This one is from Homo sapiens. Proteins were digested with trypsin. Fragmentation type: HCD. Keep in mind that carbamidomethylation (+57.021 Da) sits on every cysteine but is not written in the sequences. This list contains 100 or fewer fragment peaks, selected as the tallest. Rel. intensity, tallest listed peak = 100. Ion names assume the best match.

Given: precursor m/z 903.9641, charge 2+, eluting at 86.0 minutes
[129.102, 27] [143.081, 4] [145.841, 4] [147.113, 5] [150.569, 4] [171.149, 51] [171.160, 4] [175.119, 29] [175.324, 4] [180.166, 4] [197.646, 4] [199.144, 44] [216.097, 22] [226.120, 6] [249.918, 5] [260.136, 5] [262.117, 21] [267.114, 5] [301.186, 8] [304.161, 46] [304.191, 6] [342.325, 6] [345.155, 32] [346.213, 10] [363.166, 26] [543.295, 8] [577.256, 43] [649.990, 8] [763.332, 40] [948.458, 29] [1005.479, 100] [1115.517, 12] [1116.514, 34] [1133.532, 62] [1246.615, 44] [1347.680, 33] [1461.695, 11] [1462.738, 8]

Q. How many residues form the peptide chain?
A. 16 residues.

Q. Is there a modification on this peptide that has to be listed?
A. No.

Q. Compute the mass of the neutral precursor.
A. 1805.914 Da, from (m/z − 1.00728) × 2.

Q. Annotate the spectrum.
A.
y1 175.119
y2 304.161
y5 577.256
y6 763.332
y8 948.458
y9 1005.479
y10 1133.532
y11 1246.615
y12 1347.680
y13 1461.695
b2 199.144
b3 346.213
y10-18 1115.517
y10-17 1116.514
b5-18 543.295
a2 171.149
NT internal 216.097
FN internal 262.117
FNT-18 internal 345.155
FNT internal 363.166

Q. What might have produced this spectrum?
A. VVFNTLQGGKWGSEER (0.99)

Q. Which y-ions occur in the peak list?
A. y1, y2, y5, y6, y8, y9, y10, y11, y12 and y13.